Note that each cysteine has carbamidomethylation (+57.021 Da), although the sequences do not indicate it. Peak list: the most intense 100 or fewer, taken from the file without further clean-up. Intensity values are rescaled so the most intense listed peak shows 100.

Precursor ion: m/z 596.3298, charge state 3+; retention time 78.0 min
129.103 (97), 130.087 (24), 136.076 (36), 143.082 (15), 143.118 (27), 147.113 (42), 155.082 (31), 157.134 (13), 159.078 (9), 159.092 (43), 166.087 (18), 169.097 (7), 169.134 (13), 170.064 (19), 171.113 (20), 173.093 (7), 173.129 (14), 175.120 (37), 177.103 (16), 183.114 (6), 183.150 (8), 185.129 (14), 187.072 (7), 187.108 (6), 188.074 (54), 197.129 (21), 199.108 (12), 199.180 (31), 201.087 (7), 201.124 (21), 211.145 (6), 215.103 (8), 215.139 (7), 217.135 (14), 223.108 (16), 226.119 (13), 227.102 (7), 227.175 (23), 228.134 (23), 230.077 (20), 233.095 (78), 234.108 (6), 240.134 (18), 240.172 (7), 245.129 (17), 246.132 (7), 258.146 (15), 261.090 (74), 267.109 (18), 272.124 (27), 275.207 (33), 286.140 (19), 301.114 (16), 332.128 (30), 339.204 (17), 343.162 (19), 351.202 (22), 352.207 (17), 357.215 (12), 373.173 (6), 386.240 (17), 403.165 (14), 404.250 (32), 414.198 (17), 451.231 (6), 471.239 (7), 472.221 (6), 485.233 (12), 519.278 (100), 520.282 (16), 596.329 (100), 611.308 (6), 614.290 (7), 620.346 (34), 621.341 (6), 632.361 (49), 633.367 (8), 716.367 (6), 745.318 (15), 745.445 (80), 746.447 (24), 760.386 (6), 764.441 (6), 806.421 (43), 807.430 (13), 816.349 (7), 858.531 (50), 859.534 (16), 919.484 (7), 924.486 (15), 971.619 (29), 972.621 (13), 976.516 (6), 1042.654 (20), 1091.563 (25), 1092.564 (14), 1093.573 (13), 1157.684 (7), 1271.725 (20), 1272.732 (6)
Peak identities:
147.113,y1
275.207,y2
404.250,y3
519.278,y4
632.361,y5
745.445,y6
858.531,y7
971.619,y8
1042.654,y9
1157.684,y10
1271.725,y11
261.090,b2
332.128,b3
403.165,b4
745.318,b7
816.349,b8
129.103,y1-H2O
130.087,y1-NH3
386.240,y3-H2O
233.095,a2
596.329,prec³⁺
272.124,internal-EAA
301.114,internal-NDA
343.162,internal-LND
373.173,internal-N[Deamidated]EK
414.198,internal-ALND
520.282,y4 13C
633.367,y5 13C
746.447,y6 13C
859.534,y7 13C
972.621,y8 13C
1272.732,y11 13C
Peptide call: MEAALNDALILIN[Deamidated]EKK (0.90)
Mods: deamidation on N13 | Molecular formula: C78H135N19O26S | Calculated mass: 1785.9546 Da | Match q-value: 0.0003 | Source protein: Chaperonin GroEL 2 (groEL2, Q1D2S1) | Location: 210-225 | Species: Myxococcus xanthus | Residues the ladder does not order: M1-E2

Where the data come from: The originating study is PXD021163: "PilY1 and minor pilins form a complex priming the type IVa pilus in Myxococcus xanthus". The sample derives from Myxococcus xanthus DK 1622. Sample details: strain: DK1622 derivative. Proteolytic enzyme: trypsin. Source instrument: Q Exactive.